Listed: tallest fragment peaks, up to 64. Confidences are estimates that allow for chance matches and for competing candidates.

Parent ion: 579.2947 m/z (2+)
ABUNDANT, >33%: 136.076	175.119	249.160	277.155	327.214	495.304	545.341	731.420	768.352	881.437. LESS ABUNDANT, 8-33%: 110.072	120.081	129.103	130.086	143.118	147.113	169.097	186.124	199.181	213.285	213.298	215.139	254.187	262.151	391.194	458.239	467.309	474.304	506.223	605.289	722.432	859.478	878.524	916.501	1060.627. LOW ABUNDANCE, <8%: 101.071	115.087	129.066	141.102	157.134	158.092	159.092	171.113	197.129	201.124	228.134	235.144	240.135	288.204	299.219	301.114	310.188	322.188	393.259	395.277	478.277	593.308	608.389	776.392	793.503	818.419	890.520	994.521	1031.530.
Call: YLIYVDESR
Confidence: 99%
Modifications: none; Chemical formula: C53H80N12O17; Calculated monoisotopic mass: 1156.5764 Da; Precursor mass error: -1.4 ppm; Share of listed intensity explained: 45%; Cleavages seen: 8 of 8; Source protein: Integrin beta-2 (ITGB2, P05107); Position in protein: 685-693
Labelled peaks: immonium Y (136.076) | y1-NH3 (158.092) | y1 (175.119) | a2 (249.160) | y2 (262.151) | b2 (277.155) | y3 (391.194) | y4 (506.223) | y5 (605.289) | y6 (768.352) | y7 (881.437) | y8 (994.521)

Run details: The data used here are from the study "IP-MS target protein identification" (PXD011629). Experimental condition: material: SDS-PAGE gel band of immunoprecipitate; treatment: immunoprecipitation with monoclonal antibody; extract: antibody pull-down, in-gel digest. Cleavage enzyme: trypsin. Fragmentation by HCD.